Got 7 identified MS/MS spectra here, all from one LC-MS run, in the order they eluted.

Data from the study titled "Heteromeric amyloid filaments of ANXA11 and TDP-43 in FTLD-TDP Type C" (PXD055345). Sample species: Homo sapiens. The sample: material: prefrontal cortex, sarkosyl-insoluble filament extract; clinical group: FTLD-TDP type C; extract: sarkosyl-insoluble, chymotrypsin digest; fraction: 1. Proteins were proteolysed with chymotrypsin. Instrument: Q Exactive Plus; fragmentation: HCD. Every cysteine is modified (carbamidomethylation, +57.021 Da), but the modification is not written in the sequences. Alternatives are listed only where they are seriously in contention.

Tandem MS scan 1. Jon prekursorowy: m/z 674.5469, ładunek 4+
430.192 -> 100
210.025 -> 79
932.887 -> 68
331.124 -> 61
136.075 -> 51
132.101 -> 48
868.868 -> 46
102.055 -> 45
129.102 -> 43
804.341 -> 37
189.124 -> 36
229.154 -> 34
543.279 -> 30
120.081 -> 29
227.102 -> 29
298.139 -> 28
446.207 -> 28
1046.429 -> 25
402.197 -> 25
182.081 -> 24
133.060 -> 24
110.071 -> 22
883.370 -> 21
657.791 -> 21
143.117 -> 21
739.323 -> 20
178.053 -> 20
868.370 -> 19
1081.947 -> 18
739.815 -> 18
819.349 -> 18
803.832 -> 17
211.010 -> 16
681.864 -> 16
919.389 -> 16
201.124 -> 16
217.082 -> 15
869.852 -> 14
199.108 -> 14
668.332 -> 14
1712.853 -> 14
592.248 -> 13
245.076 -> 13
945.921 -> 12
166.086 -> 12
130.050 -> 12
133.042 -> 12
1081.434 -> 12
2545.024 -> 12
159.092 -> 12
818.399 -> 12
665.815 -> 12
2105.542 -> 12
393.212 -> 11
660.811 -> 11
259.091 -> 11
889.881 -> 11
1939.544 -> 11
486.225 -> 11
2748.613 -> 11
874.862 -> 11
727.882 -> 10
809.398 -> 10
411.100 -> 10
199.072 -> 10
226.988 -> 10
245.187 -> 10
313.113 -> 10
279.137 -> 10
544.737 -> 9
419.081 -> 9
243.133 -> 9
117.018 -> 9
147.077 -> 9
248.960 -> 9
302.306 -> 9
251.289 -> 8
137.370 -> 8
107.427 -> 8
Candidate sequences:
1. NERHRYDDVEYEEEPEAVDEGL selected as M+2	90%
Cleavages seen: 7 of 21 | Order not shown by the fragments: N1-D7, D8-E10, P15-E20
Peaks accounted for:
ion	m/z
b14^2	932.887
imm. Y	136.075
y1	132.101
b13^2+i	868.868
imm. E	102.055
y2	189.124
imm. H	110.071
b10^2	657.791
b11^2	739.323
b13^2	868.370
b21-17	2545.024
b7^2	486.225

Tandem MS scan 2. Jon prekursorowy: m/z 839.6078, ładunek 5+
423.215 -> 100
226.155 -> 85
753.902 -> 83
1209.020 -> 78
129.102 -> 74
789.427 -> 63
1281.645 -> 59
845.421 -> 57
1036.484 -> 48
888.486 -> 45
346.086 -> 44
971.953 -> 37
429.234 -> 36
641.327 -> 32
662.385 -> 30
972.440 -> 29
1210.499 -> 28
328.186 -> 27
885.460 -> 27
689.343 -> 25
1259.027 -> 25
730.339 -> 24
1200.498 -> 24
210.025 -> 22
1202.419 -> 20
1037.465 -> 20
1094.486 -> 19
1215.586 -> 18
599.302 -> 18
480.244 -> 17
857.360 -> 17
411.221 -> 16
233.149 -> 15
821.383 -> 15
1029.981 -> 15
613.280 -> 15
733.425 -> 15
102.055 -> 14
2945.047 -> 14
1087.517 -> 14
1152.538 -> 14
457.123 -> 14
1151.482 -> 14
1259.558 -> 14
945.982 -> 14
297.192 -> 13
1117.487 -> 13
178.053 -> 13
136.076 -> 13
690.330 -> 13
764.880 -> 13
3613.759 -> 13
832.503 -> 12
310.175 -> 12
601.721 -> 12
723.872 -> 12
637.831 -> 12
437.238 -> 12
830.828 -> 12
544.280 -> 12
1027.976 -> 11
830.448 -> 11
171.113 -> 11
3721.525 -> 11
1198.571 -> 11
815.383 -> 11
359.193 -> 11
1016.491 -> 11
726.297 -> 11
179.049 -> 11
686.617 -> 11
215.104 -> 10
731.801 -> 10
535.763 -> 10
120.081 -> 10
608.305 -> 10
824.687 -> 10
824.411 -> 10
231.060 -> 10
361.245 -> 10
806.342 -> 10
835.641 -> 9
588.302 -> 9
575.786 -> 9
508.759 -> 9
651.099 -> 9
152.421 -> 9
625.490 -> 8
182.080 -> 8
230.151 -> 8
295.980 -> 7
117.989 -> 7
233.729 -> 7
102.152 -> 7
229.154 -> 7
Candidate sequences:
1. TKETQTPVMAQPKEDEEEDDDVVAPKPPIEPEEEKTL selected as M+2	90%
Cleavages seen: 17 of 36 | Order not shown by the fragments: T1-K2, T4-Q5, P7-V8, P12-E17, P25-K26, P27-E30, P31-E34, T36-L37
Peaks accounted for:
ion	m/z
y7^2	423.215
internal PK	226.155
y13^2	753.902
b21^2	1209.020
y14^2	789.427
y11	1281.645
y7	845.421
b18^2	1036.484
y16^2	888.486
internal DDD	346.086
b17^2	971.953
y11^2	641.327
internal PKPPIE	662.385
b8	885.460
b6	689.343
b21-17^2	1200.498
b11	1215.586
b11-18^2	599.302
y2	233.149
internal PEEEK	613.280
imm. E	102.055
internal APK	297.192
internal PPIE	437.238
b10^2	544.280
b18-17^2	1027.976
y15-17^2	830.448
internal VA	171.113
b11-17	1198.571
b3	359.193
b9	1016.491
internal DV	215.104
b10-17^2	535.763
b11^2	608.305
internal DD	231.060
y3	361.245
b21^3	806.342
b5	588.302
b9^2	508.759
b2	230.151

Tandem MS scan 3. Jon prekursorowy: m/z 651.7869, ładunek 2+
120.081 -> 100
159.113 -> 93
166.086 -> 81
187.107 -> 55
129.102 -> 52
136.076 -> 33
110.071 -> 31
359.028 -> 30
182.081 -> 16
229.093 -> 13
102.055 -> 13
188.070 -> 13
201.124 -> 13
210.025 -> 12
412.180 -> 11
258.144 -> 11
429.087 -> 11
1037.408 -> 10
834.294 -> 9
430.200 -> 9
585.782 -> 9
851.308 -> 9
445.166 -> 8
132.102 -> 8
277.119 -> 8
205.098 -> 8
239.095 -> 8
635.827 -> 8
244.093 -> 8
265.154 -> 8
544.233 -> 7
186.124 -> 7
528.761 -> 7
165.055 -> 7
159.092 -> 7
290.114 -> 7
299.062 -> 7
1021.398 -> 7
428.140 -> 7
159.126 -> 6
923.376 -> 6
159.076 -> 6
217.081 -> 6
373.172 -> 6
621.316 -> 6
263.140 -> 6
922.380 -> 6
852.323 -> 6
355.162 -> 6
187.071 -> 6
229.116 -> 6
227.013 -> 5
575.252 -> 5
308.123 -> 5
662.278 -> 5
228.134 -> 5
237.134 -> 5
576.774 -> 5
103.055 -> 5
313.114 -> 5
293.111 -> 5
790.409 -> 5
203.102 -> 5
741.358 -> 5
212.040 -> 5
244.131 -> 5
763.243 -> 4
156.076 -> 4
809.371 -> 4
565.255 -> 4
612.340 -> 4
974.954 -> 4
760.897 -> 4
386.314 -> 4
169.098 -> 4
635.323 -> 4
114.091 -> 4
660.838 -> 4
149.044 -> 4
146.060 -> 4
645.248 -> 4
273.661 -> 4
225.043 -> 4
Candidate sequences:
1. SVADGYSENNVF selected as M+1	99%
Cleavages seen: 7 of 11 | Order not shown by the fragments: S1-V2, Y6-N9
Peaks accounted for:
ion	m/z
imm. F	120.081
a2	159.113
y1	166.086
b2	187.107
imm. Y	136.076
internal NN	229.093
imm. E	102.055
b5-18	412.180
b3	258.144
b10	1037.408
b5	430.200
internal SENN	445.166
internal EN	244.093
y2	265.154
internal GYS-18	290.114
b9	923.376
internal AD-28	159.076
internal SE	217.081
b4	373.172
b4-18	355.162
internal AD	187.071
b6-18	575.252
internal GYS	308.123
b7-18	662.278
b2-18	169.098

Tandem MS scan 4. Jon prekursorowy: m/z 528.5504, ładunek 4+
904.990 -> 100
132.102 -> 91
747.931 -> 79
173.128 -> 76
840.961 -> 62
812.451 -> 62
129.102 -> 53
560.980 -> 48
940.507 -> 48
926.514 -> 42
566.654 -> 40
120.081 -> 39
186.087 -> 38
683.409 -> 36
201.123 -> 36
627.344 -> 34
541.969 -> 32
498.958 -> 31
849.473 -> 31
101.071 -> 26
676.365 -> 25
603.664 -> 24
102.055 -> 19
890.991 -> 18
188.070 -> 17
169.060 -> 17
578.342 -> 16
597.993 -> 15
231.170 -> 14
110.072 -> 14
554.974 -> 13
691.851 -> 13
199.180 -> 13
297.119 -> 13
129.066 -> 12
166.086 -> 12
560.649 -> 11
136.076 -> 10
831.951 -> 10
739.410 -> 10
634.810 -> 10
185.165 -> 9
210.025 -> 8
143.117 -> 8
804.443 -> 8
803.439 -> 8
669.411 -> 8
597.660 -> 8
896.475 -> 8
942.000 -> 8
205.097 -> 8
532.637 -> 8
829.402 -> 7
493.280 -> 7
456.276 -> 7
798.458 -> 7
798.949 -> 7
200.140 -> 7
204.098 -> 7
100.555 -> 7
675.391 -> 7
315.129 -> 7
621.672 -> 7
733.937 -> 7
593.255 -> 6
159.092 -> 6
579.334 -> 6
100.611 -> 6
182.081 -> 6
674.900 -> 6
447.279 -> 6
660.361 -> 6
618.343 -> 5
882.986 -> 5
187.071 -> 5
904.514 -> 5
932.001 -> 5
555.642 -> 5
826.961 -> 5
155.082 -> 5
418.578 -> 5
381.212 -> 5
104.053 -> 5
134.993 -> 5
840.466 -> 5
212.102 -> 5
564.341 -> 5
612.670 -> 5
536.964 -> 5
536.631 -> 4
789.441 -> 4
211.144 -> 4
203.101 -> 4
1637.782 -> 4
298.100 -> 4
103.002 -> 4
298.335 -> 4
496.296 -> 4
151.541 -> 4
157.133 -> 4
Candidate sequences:
1. KQIRSIRCLPLEEGQAVL selected as M+1	90%
Cleavages seen: 8 of 17 | Order not shown by the fragments: K1-L9, P10-L11
Peaks accounted for:
ion	m/z
b15^2	904.990
y1	132.102
b12^2	747.931
internal SI-28	173.128
b14^2	840.961
b13^2	812.451
b14^3	560.980
b16^2	940.507
b2-18^2	120.081
internal GQ	186.087
b11^2	683.409
internal SI	201.123
b16^3	627.344
b13^3	541.969
b12^3	498.958
imm. Q	101.071
b15^3	603.664
imm. E	102.055
internal EG-18	169.060
b9^2	578.342
y2	231.170
internal EGQ-18	297.119
b14-18^2	831.951
b12-17^2	739.410
b13-18^2	803.439
b15-17^2	896.475
internal EGQ	315.129
b11-17^2	674.900
b17^3	660.361
internal EG	187.071
b16-17^2	932.001
internal LP	211.144

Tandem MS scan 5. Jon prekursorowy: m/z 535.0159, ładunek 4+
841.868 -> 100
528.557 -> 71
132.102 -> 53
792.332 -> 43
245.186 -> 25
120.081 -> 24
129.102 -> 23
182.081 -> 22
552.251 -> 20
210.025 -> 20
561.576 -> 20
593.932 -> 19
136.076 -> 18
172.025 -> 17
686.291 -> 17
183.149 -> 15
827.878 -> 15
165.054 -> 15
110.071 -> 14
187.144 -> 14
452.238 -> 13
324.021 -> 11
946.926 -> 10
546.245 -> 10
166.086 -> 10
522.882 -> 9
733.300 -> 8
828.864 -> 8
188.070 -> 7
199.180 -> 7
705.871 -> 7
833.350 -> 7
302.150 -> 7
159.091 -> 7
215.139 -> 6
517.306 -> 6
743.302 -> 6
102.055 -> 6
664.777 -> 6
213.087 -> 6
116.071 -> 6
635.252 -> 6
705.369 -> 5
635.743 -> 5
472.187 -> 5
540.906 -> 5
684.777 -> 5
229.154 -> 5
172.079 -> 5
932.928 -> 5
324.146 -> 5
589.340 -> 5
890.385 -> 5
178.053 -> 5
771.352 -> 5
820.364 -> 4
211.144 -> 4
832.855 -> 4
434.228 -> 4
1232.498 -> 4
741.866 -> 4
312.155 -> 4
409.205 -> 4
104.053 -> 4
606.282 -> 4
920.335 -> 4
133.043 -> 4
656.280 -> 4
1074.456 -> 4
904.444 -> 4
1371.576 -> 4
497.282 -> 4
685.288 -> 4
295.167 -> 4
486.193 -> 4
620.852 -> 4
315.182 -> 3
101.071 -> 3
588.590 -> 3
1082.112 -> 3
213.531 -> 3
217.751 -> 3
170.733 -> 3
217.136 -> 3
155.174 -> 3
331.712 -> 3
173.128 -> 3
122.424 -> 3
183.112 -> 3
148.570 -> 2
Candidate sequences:
1. KWHPEVCHHCPDVPILL	99%
Precursor error: -2.4 ppm | Cleavages seen: 9 of 16 | Order not shown by the fragments: K1-W2, P4-H9, P11-D12
Peaks accounted for:
ion	m/z
b13^2	841.868
b12^3	528.557
y1	132.102
b12^2	792.332
y2	245.186
b13^3	561.576
b14^3	593.932
b10^2	686.291
internal PI-28	183.149
imm. H	110.071
b3	452.238
b15^2	946.926
b13-17^2	833.350
imm. W	159.091
imm. E	102.055
internal PD	213.087
internal CPDV	472.187
internal WH	324.146
b14^2	890.385
internal PI	211.144
b13-18^2	832.855
b3-18	434.228
internal PDV	312.155
internal PDVP	409.205
b9^2	606.282
imm. C(cam)	133.043
b10	1371.576
b2	315.182

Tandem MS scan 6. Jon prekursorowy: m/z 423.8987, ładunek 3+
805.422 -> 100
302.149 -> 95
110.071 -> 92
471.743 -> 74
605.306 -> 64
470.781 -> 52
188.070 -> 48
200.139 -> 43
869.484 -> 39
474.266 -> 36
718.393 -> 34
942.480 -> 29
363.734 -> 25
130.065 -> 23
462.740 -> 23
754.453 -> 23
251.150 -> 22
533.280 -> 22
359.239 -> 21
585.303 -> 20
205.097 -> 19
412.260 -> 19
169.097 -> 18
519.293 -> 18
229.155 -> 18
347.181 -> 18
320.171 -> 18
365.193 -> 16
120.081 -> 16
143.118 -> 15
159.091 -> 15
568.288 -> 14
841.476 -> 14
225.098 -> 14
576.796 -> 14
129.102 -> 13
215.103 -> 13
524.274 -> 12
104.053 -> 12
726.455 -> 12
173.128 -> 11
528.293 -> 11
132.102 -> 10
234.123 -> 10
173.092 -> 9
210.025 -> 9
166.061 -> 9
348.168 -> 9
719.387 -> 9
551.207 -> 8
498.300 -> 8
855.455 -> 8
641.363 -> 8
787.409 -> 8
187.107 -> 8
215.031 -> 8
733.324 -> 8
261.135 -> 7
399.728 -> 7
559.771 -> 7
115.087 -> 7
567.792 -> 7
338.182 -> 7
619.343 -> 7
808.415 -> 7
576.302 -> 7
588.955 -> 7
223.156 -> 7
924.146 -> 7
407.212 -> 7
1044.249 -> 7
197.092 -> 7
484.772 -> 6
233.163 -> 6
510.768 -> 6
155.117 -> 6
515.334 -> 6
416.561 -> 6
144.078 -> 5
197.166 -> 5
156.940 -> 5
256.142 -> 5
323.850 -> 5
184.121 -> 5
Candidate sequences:
1. VNLHSLMDRAL selected as M+1	99%
Cleavages seen: 8 of 10 | Order not shown by the fragments: N2-L3, R9-A10
Peaks accounted for:
ion	m/z
y7	805.422
imm. H	110.071
y8^2	471.743
y5	605.306
y4	474.266
y6	718.393
y8	942.480
y8-18^2	462.740
b5-18	533.280
y3	359.239
y10^2	585.303
internal LHS-18	320.171
internal NLH	365.193
y10-17^2	576.796
imm. M	104.053
y1	132.102
y7-18	787.409
internal LHS	338.182
y10-18^2	576.302
b2-17	197.092

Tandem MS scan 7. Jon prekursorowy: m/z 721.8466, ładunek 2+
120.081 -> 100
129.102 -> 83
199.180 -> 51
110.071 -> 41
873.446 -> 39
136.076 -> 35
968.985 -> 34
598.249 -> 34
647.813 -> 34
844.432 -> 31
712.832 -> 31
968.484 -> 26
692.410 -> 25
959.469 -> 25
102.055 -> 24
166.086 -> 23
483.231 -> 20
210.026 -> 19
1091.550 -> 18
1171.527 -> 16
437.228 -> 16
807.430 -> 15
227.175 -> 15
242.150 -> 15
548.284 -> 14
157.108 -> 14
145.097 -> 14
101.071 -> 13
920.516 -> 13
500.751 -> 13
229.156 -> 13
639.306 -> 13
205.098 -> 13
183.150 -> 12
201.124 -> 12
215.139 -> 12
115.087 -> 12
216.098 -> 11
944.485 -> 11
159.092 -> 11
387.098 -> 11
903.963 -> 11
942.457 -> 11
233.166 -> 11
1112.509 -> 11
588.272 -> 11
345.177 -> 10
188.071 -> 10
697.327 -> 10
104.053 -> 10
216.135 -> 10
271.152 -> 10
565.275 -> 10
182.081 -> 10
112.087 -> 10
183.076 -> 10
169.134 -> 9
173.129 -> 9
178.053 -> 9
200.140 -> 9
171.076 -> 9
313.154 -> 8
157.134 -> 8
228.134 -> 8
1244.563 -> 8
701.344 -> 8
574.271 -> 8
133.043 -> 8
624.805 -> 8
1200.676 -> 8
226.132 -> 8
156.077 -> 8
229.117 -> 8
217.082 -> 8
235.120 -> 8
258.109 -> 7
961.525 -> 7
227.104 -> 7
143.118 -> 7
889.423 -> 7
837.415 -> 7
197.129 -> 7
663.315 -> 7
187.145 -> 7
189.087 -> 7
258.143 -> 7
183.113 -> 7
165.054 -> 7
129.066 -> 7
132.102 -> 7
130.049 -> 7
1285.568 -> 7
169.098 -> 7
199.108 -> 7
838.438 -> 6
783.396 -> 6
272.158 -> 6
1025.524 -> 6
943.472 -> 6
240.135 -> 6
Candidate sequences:
1. RNPDDVFREFF selected as M+1	99%
Cleavages seen: 8 of 10 | Order not shown by the fragments: P3-D4, F7-R8
Peaks accounted for:
ion	m/z
imm. F	120.081
b5	598.249
y6	844.432
prec-17^2	712.832
y7	959.469
imm. E	102.055
y1	166.086
b4	483.231
y9	1171.527
b8^2	500.751
b9-17	1112.509
b6	697.327
b2	271.152
b9^2	565.275
imm. R-17	112.087
y2	313.154
y10	1285.568